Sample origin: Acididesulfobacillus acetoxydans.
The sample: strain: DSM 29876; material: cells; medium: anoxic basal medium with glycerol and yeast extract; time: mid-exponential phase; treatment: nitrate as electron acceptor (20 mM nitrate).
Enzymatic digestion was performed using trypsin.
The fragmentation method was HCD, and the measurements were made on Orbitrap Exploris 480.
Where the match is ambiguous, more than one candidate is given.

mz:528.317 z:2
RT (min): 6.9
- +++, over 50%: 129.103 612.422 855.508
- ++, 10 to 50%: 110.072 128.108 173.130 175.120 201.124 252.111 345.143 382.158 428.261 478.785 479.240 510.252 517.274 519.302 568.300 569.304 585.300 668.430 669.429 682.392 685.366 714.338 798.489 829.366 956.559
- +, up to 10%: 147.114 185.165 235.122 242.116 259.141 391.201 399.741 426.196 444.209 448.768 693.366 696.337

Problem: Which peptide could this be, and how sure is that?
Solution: {"VTGGEPLVRK": 0.99}

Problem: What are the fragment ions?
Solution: 129.103: y1-18 | 147.114: y1 | 173.130: a2 | 201.124: b2 | 345.143: int. TGGE | 399.741: y7(2+) | 426.196: b5-18 | 428.261: y8(2+) | 444.209: b5 | 478.785: y9(2+) | 519.302: p-18(2+) | 612.422: y5 | 798.489: y7 | 855.508: y8 | 956.559: y9